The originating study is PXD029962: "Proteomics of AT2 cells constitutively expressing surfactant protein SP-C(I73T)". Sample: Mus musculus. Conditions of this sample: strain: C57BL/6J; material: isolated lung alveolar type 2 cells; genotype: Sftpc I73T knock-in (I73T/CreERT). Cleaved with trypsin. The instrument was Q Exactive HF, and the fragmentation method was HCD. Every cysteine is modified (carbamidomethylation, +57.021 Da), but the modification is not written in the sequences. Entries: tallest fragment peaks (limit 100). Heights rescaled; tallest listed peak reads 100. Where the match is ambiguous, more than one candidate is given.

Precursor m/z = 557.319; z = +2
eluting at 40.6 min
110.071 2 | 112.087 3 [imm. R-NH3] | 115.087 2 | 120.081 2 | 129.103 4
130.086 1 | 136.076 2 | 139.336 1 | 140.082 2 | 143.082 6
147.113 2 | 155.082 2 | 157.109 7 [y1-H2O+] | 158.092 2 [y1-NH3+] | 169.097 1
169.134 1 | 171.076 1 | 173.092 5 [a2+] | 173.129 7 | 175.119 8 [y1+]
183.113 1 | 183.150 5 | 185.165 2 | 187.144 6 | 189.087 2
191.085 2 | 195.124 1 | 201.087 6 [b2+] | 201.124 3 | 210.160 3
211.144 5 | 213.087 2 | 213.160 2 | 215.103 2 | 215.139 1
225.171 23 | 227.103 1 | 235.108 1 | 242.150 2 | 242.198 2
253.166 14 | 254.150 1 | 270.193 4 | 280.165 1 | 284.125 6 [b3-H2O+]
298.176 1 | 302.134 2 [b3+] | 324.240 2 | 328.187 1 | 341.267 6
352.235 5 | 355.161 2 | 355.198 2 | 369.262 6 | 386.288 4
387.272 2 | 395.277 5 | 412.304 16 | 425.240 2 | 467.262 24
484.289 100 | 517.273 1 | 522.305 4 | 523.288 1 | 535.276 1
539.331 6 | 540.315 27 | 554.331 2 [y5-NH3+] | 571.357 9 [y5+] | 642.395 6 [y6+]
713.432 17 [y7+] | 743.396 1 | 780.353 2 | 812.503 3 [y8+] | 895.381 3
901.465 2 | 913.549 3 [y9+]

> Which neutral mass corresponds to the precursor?
1112.623 Da, found by subtracting 1.00728 from the m/z and multiplying the difference by 2.

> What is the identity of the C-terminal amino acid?
R, that is, arginine.

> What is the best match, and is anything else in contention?
AETVAAPVTVR (prob. 99%)

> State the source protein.
Ubiquitin carboxyl-terminal hydrolase 47 (Usp47, Q8BY87), residues 725 to 735.

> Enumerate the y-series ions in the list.
y1, y5, y6, y7, y8 and y9.

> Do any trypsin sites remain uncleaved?
None present.

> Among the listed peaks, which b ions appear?
b2 and b3.